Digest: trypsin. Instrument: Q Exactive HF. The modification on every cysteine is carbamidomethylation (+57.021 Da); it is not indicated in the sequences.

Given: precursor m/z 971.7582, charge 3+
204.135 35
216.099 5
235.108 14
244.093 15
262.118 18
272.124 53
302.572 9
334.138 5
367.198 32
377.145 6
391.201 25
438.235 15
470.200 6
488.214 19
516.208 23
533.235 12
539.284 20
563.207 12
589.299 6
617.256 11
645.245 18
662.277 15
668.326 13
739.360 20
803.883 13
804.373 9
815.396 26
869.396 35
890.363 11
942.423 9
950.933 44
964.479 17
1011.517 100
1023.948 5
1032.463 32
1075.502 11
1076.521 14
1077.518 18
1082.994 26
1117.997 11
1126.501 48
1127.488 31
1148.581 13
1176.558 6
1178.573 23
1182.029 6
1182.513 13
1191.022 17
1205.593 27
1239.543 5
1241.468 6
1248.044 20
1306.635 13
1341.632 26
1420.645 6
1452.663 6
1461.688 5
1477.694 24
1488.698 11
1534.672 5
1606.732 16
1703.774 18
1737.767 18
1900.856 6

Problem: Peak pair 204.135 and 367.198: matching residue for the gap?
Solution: A residue mass of 163.063, that of tyrosine (Y), matches the observed gap of 163.063.

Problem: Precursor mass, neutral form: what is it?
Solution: Computed: 2912.253 Da. Method: (m/z − 1.00728) × 3.

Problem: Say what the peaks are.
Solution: y2 +GK = 204.14, y3 +Y = 367.20, y4 +A = 438.24, y5 +T = 539.28, y6 +E = 668.33, y7 +F = 815.40, y9 +PV = 1011.52, y10 +H = 1148.58, y11 +G = 1205.59, y12 +T = 1306.64, y14 +GN = 1477.69, y14++ = 739.36, y15 +E = 1606.73, y15++ = 803.88, y16++ +M = 869.40, y17 +Y = 1900.86, y17++ = 950.93, y18++ +Y = 1032.46, y19++ +T = 1082.99, y20++ +S = 1126.50, y21++ +E = 1191.02, y22++ +N = 1248.04, b3 +VGD = 272.12, b5 +FN = 533.24, b6 +E = 662.28, y17-NH3++ = 942.42, y18-NH3++ = 1023.95, y20-NH3++ = 1118.00, y21-H2O++ = 1182.03, y21-NH3++ = 1182.51, y22-NH3++ = 1239.54, b5-NH3 = 516.21, b6-NH3 = 645.25, int. NT = 216.10, int. AY = 235.11, int. NE = 244.09, int. FN = 262.12, int. DFN = 377.15

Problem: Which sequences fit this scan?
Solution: VGDFNESTYYMEGNTGHPVFETAYGK (prob. 99%)